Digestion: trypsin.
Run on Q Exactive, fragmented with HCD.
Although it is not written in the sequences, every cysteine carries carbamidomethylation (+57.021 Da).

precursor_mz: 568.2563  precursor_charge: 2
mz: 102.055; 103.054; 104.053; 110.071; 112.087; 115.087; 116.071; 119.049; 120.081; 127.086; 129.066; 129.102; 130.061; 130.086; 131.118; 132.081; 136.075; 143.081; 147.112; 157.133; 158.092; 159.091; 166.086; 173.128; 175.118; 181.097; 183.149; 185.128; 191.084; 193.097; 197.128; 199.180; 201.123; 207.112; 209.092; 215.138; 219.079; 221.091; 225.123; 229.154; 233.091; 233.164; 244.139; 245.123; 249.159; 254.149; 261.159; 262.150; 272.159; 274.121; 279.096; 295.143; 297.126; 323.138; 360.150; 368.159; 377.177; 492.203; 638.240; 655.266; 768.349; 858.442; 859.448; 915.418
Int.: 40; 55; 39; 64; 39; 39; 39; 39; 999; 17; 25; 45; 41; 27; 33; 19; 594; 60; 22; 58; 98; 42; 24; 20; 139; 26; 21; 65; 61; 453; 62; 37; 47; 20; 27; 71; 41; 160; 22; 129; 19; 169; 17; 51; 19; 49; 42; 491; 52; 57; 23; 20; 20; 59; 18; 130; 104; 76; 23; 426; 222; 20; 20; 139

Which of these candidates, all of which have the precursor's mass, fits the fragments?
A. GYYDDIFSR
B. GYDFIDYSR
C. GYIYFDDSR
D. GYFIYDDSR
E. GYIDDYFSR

It's D: GYFIYDDSR. Matching b and y ions: 4 for A, 4 for B, 6 for C, 9 for D and 4 for E.

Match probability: 99%
Peak identities: 120.081 F immonium, 136.075 Y immonium, 262.150 y2, 193.097 a2, 655.266 y5, 768.349 y6, 233.164 int FI-CO, 221.091 b2, 175.118 y1, 915.418 y7, 368.159 b3, 377.177 y3, 158.092 y1-NH3, 492.203 y4, 245.123 y2-NH3, 261.159 int FI, 112.087 R-NH3 immonium, 638.240 y5-NH3, 279.096 int YD, 360.150 y3-NH3, 244.139 y2-H2O